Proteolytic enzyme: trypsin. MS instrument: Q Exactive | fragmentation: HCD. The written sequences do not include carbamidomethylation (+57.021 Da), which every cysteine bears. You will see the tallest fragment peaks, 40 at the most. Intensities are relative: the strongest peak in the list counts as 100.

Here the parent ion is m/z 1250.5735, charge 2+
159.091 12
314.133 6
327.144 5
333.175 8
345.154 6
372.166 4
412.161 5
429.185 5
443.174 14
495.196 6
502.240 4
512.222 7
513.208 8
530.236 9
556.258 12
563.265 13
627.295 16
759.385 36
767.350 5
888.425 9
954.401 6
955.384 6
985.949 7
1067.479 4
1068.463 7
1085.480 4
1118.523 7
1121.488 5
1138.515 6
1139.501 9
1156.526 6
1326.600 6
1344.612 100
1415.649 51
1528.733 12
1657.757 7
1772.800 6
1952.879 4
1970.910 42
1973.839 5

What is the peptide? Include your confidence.
ANWGTPTDEIAPETEEPVTEGEK, 99%

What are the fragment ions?
Imm-W at 159.091, internal PTD at 314.133, internal WGT-H2O at 327.144, y3 at 333.175, internal WGT at 345.154, b3 at 372.166, b4-NH3 at 412.161, b4 at 429.185, internal PTDE at 443.174, a5 at 502.240, b5-H2O at 512.222, b5-NH3 at 513.208, b5 at 530.236, internal PTDEI at 556.258, y5 at 563.265, b6 at 627.295, y7 at 759.385, y8 at 888.425, b9-H2O at 954.401, b9-NH3 at 955.384, y18^2 at 985.949, b10-H2O at 1067.479, b10-NH3 at 1068.463, b10 at 1085.480, y10 at 1118.523, b11-H2O at 1138.515, b11-NH3 at 1139.501, b11 at 1156.526, y12-H2O at 1326.600, y12 at 1344.612, y13 at 1415.649, y14 at 1528.733, y15 at 1657.757, y16 at 1772.800, y18-H2O at 1952.879, y18 at 1970.910

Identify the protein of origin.
Plasminogen activator inhibitor 1 RNA-binding protein-like (LOC104217876, A0A1U7VJK4, Nicotiana sylvestris), residues 182 to 204.